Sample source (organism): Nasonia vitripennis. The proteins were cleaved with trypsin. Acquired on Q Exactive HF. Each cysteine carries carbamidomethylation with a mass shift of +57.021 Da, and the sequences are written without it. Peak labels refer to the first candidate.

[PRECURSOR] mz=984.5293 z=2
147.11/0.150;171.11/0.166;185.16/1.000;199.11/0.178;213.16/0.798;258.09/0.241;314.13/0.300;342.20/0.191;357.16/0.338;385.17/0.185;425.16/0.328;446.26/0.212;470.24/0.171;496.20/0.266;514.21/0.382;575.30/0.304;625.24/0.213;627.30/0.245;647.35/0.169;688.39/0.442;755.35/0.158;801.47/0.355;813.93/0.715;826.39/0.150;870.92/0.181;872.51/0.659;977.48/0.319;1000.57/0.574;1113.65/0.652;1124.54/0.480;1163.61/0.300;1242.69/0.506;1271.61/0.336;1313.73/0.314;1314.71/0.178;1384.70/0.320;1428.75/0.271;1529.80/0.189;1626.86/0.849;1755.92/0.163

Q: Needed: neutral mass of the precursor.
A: Multiplying (m/z − 1.00728) by 2 gives a neutral mass of 1967.044 Da.

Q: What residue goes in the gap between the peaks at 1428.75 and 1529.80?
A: They sit 101.05 apart, and that matches threonine (T) (residue mass 101.05).

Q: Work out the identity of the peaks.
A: y1 (147.11) | y4 (446.26) | y5 (575.30) | y6 (688.39) | y7 (801.47) | y8 (872.51) | y9 (1000.57) | y10 (1113.65) | y11 (1242.69) | y12 (1313.73) | y13 (1428.75) | y14 (1529.80) | y15 (1626.86) | y15++ (813.93) | b2 (213.16) | b3 (342.20) | a2 (185.16) | int. PT-CO (171.11) | int. PT (199.11) | int. PTD (314.13) | int. PTDA (385.17) | int. PTDAE (514.21) | int. PTDAEL (627.30)

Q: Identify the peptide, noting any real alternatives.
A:
  VIEPTDAELQALLEDALK	confident

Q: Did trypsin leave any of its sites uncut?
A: It has none.

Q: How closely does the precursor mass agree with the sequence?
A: theoretical_mz=984.5304; error=-1.1 ppm.

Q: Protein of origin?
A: peptidylprolyl isomerase (100679156, A0A7M7H695), residues 225 to 242.

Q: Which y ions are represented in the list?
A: y1, y4, y5, y6, y7, y8, y9, y10, y11, y12, y13, y14 and y15.